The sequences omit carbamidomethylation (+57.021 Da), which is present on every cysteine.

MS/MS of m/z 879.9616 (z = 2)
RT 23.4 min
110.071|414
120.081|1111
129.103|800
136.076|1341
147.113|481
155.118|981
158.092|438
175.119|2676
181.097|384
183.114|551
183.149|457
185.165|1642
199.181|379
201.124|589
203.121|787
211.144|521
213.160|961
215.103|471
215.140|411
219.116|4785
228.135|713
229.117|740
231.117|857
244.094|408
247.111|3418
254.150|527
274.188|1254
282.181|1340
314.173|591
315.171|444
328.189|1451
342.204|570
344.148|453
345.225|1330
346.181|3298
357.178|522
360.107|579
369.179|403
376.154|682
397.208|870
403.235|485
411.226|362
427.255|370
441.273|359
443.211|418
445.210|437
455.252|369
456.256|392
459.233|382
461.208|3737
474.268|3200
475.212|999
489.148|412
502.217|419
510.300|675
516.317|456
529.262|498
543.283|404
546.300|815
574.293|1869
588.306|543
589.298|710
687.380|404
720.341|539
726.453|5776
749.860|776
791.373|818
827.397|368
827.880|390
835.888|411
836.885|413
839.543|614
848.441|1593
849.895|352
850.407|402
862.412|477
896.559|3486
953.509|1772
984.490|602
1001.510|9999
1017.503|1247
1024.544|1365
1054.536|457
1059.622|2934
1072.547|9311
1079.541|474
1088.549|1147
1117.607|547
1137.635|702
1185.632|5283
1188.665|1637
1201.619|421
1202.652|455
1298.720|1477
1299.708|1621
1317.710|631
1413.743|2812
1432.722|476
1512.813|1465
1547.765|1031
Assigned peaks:
y1-NH3+: 158.092
y1+: 175.119
b2-CH4SO+: 183.114
int(PI-CO): 183.149
int(DL-CO): 201.124
int(PI): 211.144
int(VD): 215.103
a2+: 219.116
int(DL): 229.117
b2+: 247.111
b3-CH4SO+: 282.181
int(VVD): 314.173
int(VDL): 328.189
int(DLI): 342.204
y3+: 345.225
b3+: 346.181
b4-CH4SO+: 397.208
int(VVDL): 427.255
int(VDLI): 441.273
y4-H2O+: 456.256
b4+: 461.208
y4+: 474.268
a5+: 546.300
b5+: 574.293
y5+: 589.298
b6+: 687.380
y6+: 720.341
y7+: 791.373
y9-NH3+: 984.490
y9+: 1001.510
y10-H2O+: 1054.536
y10+: 1072.547
y11+: 1185.632
y12+: 1298.720
y13+: 1413.743
y14+: 1512.813
Rank 1: M(ox)VVDLIAPIAMDEGLR
Chance of being right: 0.99
Mods: oxidation on M1
Elemental formula: C76H131N19O24S2
Monoisotopic mass: 1757.9056 Da
Precursor error: +1.7 ppm
Intensity explained: 56%
Bond coverage: 12 of 15
Residues the ladder does not order: M1-V2, P8-I9, G14-L15

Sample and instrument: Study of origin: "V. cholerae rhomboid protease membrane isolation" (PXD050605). Taxon: Vibrio cholerae O1 biovar El Tor str. N16961. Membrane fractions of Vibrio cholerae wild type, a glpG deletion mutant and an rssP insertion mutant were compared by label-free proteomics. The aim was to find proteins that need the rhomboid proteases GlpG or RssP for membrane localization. Cells lysed by French Press, membranes pelleted by ultracentrifugation, SDS-PAGE gel cut into 10 bands, in-gel trypsin digestion, nanoLC-MS/MS on Orbitrap Fusion Lumos, data-dependent acquisition. Conditions of this sample: strain: N16961; material: membrane fraction; fraction: gel band 10. For digestion, trypsin was used. MS used: Orbitrap Fusion Lumos.